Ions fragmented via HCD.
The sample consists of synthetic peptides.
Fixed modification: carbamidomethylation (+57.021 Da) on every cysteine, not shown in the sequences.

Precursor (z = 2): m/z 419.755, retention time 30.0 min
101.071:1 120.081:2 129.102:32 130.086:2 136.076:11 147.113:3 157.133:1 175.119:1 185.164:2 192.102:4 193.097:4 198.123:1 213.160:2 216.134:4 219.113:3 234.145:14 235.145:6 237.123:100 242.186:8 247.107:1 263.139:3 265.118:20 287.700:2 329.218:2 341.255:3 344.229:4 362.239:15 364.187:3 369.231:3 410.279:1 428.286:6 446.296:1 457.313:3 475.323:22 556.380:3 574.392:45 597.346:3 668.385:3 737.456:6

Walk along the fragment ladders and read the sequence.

For the precursor at m/z 419.755 in charge state 2+, the neutral mass is 837.495 Da.

Start at 19.018 (water plus a proton) and follow the y series from the C-terminus:
y1 147.113: +128.095 = K
y2 234.145: +87.032 = S
y3 362.239: +128.094 = K
y4 475.323: +113.084 = L/I
y5 574.392: +99.069 = V
y6 737.456: +163.064 = Y
From the last y ion to the whole peptide (MH+): 101.05 = T

The b ions, taken from the N-terminus, build up from a proton (1.007):
b2 265.118: +264.111 = a gap, perhaps T + Y
b3 364.187: +99.069 = V

Assigned peptide TYVLKSK, theoretical mass 837.496 Da. Telling L from I takes more than these masses.

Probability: 99%
Explained peaks: 237.123 -> a2, 574.392 -> y5, 129.102 -> y1-H2O, 475.323 -> y4, 265.118 -> b2, 362.239 -> y3, 234.145 -> y2, 136.076 -> immonium Y, 242.186 -> int LK, 737.456 -> y6, 235.145 -> int YV-CO, 428.286 -> int VLKS, 216.134 -> y2-H2O, 344.229 -> y3-H2O, 369.231 -> y6++, 263.139 -> int YV, 556.380 -> y5-H2O, 147.113 -> y1, 457.313 -> y4-H2O, 341.255 -> int VLK, 364.187 -> b3, 185.164 -> int VL-CO, 130.086 -> y1-NH3, 213.160 -> int VL, 287.700 -> y5++, 329.218 -> int LKS, 247.107 -> b2-H2O